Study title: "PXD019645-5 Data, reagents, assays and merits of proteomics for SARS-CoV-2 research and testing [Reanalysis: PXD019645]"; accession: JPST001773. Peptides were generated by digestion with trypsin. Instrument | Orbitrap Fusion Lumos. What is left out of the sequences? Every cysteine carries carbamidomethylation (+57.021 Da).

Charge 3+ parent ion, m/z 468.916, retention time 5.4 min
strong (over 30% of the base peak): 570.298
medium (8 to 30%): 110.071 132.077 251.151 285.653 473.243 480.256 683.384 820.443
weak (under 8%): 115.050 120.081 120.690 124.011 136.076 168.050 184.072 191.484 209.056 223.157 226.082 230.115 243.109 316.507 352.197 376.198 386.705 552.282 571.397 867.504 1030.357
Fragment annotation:
mz,ion
376.198,y3 +SNR
473.243,y4 +P
570.298,y5 +P
285.653,y5(2+)
683.384,y6 +L
820.443,y7 +H
243.109,b2 +NQ
226.082,b2-NH3
223.157,internal-IH-CO
230.115,internal-GAT
251.151,internal-IH
352.197,internal-TIH
110.071,imm. H
Sequences that fit:
  NQGATIHLPPSNR, 0.99
PTMs: none
Molecular formula: C59H97N21O19
Calculated monoisotopic mass: 1403.7270 Da
Matched intensity: 75%
Measured neutral mass: 1403.726 Da
Residues the ladder does not order: N1-Q2, G3-I6, S11-R13